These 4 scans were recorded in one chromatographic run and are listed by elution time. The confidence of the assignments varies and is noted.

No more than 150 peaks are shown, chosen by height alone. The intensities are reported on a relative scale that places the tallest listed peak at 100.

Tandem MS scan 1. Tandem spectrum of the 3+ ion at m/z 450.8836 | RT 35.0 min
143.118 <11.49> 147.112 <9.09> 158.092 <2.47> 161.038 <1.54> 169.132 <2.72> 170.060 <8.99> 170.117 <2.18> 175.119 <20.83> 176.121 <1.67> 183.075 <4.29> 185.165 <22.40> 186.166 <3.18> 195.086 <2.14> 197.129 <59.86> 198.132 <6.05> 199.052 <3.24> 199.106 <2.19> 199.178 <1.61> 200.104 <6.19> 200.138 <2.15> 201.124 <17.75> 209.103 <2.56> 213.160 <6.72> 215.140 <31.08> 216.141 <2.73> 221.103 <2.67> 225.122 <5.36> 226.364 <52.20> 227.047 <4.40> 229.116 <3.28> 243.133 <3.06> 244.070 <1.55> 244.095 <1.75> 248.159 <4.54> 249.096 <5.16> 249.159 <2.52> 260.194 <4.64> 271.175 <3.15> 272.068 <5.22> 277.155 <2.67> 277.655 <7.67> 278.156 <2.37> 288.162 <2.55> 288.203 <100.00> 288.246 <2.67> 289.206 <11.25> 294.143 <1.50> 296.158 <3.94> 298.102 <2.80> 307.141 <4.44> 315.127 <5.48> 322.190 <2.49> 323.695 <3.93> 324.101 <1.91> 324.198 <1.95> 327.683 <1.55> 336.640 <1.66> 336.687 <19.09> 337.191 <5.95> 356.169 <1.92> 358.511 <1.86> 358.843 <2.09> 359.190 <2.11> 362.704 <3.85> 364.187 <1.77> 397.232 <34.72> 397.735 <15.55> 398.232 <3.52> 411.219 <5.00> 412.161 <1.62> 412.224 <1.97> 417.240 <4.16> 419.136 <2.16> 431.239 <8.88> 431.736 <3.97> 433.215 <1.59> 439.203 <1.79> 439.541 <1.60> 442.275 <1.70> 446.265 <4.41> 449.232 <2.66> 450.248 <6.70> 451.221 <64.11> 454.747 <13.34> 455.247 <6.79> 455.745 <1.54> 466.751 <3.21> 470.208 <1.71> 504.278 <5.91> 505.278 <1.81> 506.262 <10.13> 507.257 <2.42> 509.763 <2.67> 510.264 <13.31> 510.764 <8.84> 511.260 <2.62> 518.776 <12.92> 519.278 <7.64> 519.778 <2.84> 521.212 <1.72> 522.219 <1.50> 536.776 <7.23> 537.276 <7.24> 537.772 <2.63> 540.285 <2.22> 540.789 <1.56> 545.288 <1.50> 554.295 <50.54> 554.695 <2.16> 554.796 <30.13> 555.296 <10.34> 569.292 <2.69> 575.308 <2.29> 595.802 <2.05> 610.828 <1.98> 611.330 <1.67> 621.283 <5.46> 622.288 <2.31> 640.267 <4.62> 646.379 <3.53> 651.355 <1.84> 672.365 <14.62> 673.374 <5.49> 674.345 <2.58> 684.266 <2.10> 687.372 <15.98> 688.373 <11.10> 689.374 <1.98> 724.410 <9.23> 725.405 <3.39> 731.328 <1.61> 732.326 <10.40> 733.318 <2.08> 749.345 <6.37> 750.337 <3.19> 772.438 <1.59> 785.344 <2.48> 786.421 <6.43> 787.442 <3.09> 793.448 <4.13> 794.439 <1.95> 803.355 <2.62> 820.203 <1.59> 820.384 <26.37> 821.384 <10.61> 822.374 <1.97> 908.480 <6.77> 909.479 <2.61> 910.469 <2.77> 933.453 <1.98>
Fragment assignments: 175.119: y1, 288.203: y2, 417.240: y3, 554.295: y4, 277.655: y4++, 724.410: y6, 362.704: y6++, 431.239: y7++, 466.751: y8++, 540.285: y9++, 595.802: y10++, 272.068: b2, 419.136: b3, 684.266: b6, 158.092: y1-NH3, 271.175: y2-NH3, 537.276: y4-NH3, 244.070: a2, 356.169: int FAH, 176.121: y1 M+1, 278.156: y4++ M+1, 289.206: y2 M+1, 540.789: y9++ M+1, 555.296: y4 M+1
Possible identities:
- C(+57.02)Q(-17.03)FAHGIHELR | 0.90
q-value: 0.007 | Neutral mass: 1349.629 Da | Residues the ladder does not order: none

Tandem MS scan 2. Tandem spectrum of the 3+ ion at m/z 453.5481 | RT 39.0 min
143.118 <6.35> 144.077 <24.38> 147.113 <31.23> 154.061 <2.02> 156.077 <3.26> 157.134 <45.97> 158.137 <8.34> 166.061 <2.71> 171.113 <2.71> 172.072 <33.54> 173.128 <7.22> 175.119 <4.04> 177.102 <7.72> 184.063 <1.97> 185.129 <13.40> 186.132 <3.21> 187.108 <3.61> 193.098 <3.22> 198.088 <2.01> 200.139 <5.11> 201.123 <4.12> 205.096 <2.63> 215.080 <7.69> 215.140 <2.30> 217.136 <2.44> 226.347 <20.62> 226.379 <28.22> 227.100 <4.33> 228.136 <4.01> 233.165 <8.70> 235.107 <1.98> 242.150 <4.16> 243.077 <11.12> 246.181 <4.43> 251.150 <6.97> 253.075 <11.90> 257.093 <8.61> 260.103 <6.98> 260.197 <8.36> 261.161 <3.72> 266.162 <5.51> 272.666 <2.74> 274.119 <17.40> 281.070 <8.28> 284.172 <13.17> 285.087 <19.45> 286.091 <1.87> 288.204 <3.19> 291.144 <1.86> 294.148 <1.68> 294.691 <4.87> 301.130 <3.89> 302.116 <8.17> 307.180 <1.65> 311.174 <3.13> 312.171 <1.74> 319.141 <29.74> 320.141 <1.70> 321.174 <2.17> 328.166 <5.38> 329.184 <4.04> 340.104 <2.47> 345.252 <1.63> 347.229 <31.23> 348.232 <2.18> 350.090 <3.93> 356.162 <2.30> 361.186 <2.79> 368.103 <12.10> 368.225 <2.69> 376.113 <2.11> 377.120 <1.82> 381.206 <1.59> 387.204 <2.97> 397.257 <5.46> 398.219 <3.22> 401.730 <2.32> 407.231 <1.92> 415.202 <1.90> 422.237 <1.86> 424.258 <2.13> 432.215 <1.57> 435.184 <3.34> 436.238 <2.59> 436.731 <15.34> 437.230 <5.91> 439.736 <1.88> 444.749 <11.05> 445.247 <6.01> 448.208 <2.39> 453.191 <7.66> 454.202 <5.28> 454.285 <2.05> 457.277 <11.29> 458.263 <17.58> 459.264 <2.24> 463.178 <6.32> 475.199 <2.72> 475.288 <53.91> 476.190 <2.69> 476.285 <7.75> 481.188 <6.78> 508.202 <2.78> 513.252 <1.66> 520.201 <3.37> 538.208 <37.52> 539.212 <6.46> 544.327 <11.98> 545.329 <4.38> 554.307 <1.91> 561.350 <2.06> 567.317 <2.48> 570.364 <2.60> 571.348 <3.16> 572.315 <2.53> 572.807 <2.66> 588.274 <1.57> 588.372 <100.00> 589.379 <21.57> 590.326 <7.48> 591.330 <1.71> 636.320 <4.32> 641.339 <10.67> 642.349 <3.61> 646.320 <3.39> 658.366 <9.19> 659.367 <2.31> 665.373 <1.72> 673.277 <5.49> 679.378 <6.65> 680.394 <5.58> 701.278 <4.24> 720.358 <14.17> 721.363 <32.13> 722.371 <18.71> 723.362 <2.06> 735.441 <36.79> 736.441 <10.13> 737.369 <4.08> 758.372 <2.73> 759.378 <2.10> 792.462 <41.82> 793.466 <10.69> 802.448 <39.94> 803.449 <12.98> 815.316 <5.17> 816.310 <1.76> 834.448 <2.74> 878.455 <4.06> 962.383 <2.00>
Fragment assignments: 147.113: y1, 284.172: y2, 397.257: y3, 544.327: y4, 272.666: y4++, 658.366: y5, 878.455: y7, 439.736: y7++, 281.070: b2, 368.103: b3, 481.188: b4, 538.208: b5, 701.278: b6, 815.316: b7, 962.383: b8, 266.162: y2-H2O, 641.339: y5-NH3, 321.174: y5-NH3++, 350.090: b3-H2O, 463.178: b4-H2O, 520.201: b5-H2O, 253.075: a2, 340.104: a3, 453.191: a4, 673.277: a6, 539.212: b5 M+1, 545.329: y4 M+1, 642.349: y5-NH3 M+1, 659.367: y5 M+1
Possible identities:
- C(+39.99)HSLGYNFIHK | 0.75
- another sequence or form | 0.25
Neutral mass: 1357.622 Da

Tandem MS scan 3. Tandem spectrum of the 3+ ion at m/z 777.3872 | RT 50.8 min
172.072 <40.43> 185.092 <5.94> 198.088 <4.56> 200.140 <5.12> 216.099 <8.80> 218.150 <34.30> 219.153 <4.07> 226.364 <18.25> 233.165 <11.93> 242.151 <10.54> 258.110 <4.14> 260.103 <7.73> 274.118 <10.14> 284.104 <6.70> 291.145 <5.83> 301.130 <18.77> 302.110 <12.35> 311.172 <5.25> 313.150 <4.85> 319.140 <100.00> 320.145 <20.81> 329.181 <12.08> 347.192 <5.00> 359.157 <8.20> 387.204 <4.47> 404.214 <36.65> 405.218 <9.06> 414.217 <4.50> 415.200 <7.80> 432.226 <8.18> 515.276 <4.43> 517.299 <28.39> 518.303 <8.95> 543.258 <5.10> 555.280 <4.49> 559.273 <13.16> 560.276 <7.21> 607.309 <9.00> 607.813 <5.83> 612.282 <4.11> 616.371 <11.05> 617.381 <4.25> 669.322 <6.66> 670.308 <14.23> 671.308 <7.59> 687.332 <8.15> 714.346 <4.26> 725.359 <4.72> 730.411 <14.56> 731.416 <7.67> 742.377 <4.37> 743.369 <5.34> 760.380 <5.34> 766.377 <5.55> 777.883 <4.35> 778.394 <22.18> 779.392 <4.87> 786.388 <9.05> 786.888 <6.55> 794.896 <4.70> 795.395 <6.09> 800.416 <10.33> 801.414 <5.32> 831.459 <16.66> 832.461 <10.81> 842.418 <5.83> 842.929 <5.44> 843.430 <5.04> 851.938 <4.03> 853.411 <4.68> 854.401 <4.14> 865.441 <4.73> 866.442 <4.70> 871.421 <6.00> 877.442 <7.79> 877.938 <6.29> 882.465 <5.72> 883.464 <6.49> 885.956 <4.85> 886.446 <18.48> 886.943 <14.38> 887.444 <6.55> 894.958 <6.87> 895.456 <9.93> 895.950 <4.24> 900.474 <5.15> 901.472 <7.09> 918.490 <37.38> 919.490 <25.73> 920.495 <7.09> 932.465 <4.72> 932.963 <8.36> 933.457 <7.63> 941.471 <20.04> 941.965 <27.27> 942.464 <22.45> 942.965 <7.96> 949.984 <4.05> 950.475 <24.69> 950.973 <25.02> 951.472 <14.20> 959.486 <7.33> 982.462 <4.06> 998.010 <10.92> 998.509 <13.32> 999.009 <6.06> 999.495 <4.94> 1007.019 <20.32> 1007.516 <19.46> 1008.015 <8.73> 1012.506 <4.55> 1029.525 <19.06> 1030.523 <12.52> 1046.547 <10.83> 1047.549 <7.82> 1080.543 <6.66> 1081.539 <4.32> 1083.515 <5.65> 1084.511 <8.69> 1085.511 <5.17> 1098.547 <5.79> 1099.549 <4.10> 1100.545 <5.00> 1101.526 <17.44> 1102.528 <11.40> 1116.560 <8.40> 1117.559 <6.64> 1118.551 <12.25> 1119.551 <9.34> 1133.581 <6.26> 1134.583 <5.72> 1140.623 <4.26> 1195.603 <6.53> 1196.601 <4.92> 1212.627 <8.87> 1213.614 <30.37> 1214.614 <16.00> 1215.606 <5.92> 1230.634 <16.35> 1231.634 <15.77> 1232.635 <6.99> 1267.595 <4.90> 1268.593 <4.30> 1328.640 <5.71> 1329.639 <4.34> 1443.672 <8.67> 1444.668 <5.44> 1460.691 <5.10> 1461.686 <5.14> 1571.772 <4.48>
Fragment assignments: 218.150: y2, 347.192: y3, 404.214: y4, 517.299: y5, 616.371: y6, 730.411: y7, 831.459: y8, 918.490: y9, 1046.547: y10, 1133.581: y11, 1230.634: y12, 1460.691: y14, 794.896: y15++, 885.956: y17++, 949.984: y18++, 172.072: b2, 319.140: b3, 432.226: b4, 1100.545: b10, 200.140: y2-H2O, 329.181: y3-H2O, 900.474: y9-H2O, 901.472: y9-NH3, 1029.525: y10-NH3, 1116.560: y11-NH3, 1212.627: y12-H2O, 1213.614: y12-NH3, 607.309: y12-NH3++, 1328.640: y13-NH3, 1443.672: y14-NH3, 786.388: y15-NH3++, 877.442: y17-NH3++, 941.471: y18-NH3++, 998.010: y19-NH3++, 301.130: b3-H2O, 302.110: b3-NH3, 414.217: b4-H2O, 415.200: b4-NH3, 543.258: b5-NH3, 612.282: b6-NH3, 725.359: b7-NH3, 1083.515: b10-NH3, 1267.595: b12-NH3, 291.145: a3, 185.092: int PS, 198.088: int QS(-18.01), 216.099: int SQ, 242.151: int IQ, 258.110: int GEA, 311.172: int IQS(-18.01), 313.150: int PSQ, 359.157: int KDD, 219.153: y2 M+1, 320.145: b3 M+1, 405.218: y4 M+1, 518.303: y5 M+1, 607.813: y12-NH3++ M+1, 731.416: y7 M+1, 786.888: y15-NH3++ M+1, 795.395: y15++ M+1, 832.461: y8 M+1, 877.938: y17-NH3++ M+1, 919.490: y9 M+1, 920.495: y9 M+2, 941.965: y18-NH3++ M+1, 942.464: y18-NH3++ M+2, 942.965: y18-NH3++ M+3, 998.509: y19-NH3++ M+1, 999.009: y19-NH3++ M+2, 1030.523: y10-NH3 M+1, 1047.549: y10 M+1, 1117.559: y11-NH3 M+1, 1134.583: y11 M+1, 1214.614: y12-NH3 M+1, 1215.606: y12-NH3 M+2, 1231.634: y12 M+1, 1232.635: y12 M+2, 1268.593: b12-NH3 M+1, 1329.639: y13-NH3 M+1, 1444.668: y14-NH3 M+1, 1461.686: y14 M+1
Possible identities:
- NGFIQS(-18.01)LKDDPSQSTNVLGEAK | 0.90
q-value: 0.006 | Neutral mass: 2329.140 Da | Residues the ladder does not order: N1-G2, S6-L7, A21-K22

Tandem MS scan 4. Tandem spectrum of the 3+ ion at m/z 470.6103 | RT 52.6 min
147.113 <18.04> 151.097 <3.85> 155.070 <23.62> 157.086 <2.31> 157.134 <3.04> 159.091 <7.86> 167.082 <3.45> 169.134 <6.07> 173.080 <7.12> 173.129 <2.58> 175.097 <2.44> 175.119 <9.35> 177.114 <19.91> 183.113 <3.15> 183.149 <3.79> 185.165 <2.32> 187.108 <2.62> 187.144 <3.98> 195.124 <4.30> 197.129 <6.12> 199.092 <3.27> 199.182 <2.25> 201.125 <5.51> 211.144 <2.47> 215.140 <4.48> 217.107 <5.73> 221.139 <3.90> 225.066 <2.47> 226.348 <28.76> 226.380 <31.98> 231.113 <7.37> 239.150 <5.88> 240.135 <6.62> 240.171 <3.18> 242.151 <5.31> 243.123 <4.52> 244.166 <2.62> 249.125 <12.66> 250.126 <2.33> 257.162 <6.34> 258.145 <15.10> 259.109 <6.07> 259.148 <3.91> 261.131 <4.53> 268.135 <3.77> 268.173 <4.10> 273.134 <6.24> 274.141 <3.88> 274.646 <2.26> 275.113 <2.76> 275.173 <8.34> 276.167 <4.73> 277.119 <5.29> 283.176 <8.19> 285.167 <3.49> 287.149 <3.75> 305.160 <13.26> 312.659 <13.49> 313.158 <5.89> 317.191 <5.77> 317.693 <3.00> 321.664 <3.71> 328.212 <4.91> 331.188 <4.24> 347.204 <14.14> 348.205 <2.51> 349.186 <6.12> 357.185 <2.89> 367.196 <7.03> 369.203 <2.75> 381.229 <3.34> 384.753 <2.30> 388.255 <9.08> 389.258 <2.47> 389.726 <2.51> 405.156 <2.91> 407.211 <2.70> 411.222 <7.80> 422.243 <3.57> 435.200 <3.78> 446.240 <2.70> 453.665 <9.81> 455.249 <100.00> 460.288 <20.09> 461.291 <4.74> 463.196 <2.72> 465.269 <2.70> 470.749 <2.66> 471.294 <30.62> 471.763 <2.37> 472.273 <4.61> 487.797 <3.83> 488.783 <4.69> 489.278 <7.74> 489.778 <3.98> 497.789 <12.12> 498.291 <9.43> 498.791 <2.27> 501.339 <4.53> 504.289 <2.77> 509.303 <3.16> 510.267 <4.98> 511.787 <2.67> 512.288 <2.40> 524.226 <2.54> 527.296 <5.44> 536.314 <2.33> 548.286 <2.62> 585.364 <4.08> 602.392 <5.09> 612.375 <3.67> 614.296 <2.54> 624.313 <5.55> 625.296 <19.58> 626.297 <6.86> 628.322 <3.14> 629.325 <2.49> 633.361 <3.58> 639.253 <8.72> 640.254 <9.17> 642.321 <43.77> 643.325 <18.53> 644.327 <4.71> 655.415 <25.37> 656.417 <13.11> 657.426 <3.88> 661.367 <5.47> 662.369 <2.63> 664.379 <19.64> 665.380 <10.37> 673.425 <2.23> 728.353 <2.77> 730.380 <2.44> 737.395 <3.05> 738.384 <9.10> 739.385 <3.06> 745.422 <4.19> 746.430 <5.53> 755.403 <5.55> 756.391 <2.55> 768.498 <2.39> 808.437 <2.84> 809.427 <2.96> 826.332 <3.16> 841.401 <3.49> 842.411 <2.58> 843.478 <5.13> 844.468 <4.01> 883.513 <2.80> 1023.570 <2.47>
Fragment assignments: 147.113: y1, 275.173: y2, 388.255: y3, 501.339: y4, 655.415: y6, 328.212: y6++, 768.498: y7, 384.753: y7++, 883.513: y8, 285.167: b2, 527.296: b4, 642.321: b5, 321.664: b5++, 755.403: b6, 455.249: b8++, 511.787: b9++, 257.162: y2-H2O, 258.145: y2-NH3, 497.789: y9-H2O++, 381.229: b3-NH3, 510.267: b4-NH3, 624.313: b5-H2O, 625.296: b5-NH3, 312.659: b5-H2O++, 737.395: b6-H2O, 738.384: b6-NH3, 369.203: b6-H2O++, 808.437: b7-H2O, 809.427: b7-NH3, 446.240: b8-H2O++, 259.148: y2-NH3 M+1, 313.158: b5-H2O++ M+1, 389.258: y3 M+1, 498.291: y9-H2O++ M+1, 498.791: y9-H2O++ M+2, 512.288: b9++ M+1, 626.297: b5-NH3 M+1, 643.325: b5 M+1, 644.327: b5 M+2, 656.417: y6 M+1, 657.426: y6 M+2, 739.385: b6-NH3 M+1
Possible identities:
- QRLEDLAT(-18.01)LIQK | 0.55
- another sequence or form | 0.45
Neutral mass: 1408.809 Da

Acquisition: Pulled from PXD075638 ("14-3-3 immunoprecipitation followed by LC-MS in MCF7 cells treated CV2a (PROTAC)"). The sample was sourced from Homo sapiens. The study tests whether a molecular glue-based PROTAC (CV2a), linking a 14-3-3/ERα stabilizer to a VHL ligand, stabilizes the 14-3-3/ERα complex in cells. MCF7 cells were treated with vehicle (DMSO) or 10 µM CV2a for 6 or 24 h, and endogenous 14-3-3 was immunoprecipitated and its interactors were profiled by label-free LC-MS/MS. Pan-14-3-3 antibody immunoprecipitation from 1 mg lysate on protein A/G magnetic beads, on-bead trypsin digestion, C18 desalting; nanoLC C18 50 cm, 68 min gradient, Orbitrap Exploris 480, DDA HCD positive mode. Sample details: strain: MCF7; material: cells; extract: pan-14-3-3 immunoprecipitation. Cleaved with trypsin. Instrument: Orbitrap Exploris 480, HCD.